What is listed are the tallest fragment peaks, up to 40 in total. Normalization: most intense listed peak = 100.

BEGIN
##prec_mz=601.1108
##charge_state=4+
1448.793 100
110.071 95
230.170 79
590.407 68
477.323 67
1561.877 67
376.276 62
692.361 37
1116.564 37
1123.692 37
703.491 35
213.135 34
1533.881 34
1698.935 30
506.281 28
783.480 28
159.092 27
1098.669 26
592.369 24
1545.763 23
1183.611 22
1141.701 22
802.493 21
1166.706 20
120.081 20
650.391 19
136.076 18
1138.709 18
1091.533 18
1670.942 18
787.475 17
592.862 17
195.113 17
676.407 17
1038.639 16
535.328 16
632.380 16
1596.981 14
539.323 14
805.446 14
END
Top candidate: (tmt)-EFWLGNDK(tmt)IHLLTK(tmt) (99%)
Formula: C105[13C]12H184N23[15N]3O27
Precursor error: +0.1 ppm
Bonds covered: 10 of 13
Protein: Fibroleukin (FGL2, Q14314)
Position in protein: 281-294
Marked peaks:
110.071 → imm H
120.081 → imm F
159.092 → imm W
230.170 → tag ion
376.276 → y1
477.323 → y2
506.281 → b2
590.407 → y3
692.361 → b3
703.491 → y4
805.446 → b4
1091.533 → b7
1448.793 → b8
1533.881 → a9
1561.877 → b9
1596.981 → y10
1670.942 → a10
1698.935 → b10

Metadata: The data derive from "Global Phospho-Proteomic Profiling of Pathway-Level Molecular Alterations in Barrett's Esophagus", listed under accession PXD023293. Species sampled: Homo sapiens. Conditions of this sample: material: esophageal biopsy; multiplexed: Barrett's esophagus, paired adjacent normal and non-Barrett's control biopsies. Digestion: trypsin. What were the spectra measured on? Q Exactive HF-X. Where isotope peaks gave a fragment's charge, it was converted to its singly charged m/z.